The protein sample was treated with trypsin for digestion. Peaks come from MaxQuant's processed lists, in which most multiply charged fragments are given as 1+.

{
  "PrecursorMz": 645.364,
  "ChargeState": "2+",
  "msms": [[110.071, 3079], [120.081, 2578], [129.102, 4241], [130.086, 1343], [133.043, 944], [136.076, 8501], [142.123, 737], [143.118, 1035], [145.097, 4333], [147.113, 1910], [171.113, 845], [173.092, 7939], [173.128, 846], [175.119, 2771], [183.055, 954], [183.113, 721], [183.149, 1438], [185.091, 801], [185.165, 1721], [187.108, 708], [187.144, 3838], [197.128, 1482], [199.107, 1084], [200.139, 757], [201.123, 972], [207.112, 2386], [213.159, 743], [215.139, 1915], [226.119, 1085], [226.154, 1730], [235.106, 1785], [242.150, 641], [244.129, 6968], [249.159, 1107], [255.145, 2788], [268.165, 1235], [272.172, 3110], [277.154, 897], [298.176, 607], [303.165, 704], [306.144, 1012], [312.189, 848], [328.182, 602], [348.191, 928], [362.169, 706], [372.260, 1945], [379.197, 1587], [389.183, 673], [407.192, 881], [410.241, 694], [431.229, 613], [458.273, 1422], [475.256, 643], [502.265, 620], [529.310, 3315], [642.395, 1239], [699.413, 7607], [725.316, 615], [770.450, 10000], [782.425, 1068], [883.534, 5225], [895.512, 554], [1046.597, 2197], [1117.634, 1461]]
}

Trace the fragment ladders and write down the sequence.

The precursor is at m/z 645.364, its charge is 2+, and its neutral mass is 1288.713 Da.

y series read C-terminus first; origin at water plus a proton (19.018):
y1 175.119: +156.101 = R
y2 272.172: +97.053 = P
y4 458.273: +186.101 = a mass that would fit S + V
y5 529.310: +71.037 = A
y6 642.395: +113.085 = L/I
y7 699.413: +57.018 = G
y8 770.450: +71.037 = A
y9 883.534: +113.084 = L/I
y10 1046.597: +163.063 = Y
y11 1117.634: +71.037 = A
Last y ion to whole peptide (MH+): 172.09 = a mass that would fit A + T

b ions, from the N-terminus, starting at a proton (1.007):
b2 173.092: +172.085 = a mass that would fit A + T
b3 244.129: +71.037 = A
b4 407.192: +163.063 = Y

From these steps alone: [gap 172.085]AYLAGLA[gap 186.101]PR. L stands for leucine or isoleucine, which have the same mass.

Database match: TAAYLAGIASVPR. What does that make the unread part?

172.085: TA, 172.085 by calculation
186.101: SV, 186.100 by calculation
Whole peptide: calculated 1288.714 Da, measured 1288.713.

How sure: confident, 99%
Fragment annotation:
imm. Y	136.076
int(GI-CO)	143.118
a2	145.097
int(GI)	171.113
b2	173.092
y1	175.119
int(SV)	187.108
int(VP)	197.128
int(AY-CO)	207.112
b3-H2O	226.119
int(AY)	235.106
int(LAG)	242.150
b3	244.129
int(YL-CO)	249.159
y2-NH3	255.145
y2	272.172
int(YL)	277.154
int(AAY)	306.144
int(AYL)	348.191
a4	379.197
b4-H2O	389.183
b4	407.192
y4	458.273
b5-H2O	502.265
y5	529.310
y6	642.395
y7	699.413
y8	770.450
y9	883.534
y10	1046.597
y11	1117.634